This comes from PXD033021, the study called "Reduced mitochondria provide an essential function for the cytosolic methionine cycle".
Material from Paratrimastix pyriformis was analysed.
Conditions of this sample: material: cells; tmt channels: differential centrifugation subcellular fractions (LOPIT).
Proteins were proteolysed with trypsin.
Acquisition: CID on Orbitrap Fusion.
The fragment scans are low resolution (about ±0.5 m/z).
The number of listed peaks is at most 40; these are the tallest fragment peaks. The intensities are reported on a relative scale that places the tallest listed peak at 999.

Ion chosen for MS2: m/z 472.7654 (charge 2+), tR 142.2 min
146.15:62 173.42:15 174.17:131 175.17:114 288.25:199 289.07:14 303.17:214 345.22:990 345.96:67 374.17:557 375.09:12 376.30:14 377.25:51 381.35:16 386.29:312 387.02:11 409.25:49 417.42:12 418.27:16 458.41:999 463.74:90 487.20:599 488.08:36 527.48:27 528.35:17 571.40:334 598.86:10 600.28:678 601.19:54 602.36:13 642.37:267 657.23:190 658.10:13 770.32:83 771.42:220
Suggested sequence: [Acetyl]-MEAIIGLR
Probability correct: 0.99
Elemental formula: C41H73N11O12S
Mass error: +0.2 ppm
Intensity explained: 96%
Measured neutral mass: 943.516 Da
Order not shown by the fragments: none
Annotated peaks:
a1: 146.15
b1: 174.17
y1: 175.17
y2: 288.25
b2: 303.17
y3: 345.22
b3: 374.17
b3+i: 375.09
y7-18^2: 377.25
y7^2: 386.29
y4: 458.41
prec-18^2: 463.74
b4: 487.20
b4+i: 488.08
y5: 571.40
b5: 600.28
b5+i: 601.19
y6: 642.37
b6: 657.23
b6+i: 658.10
b7: 770.32
y7: 771.42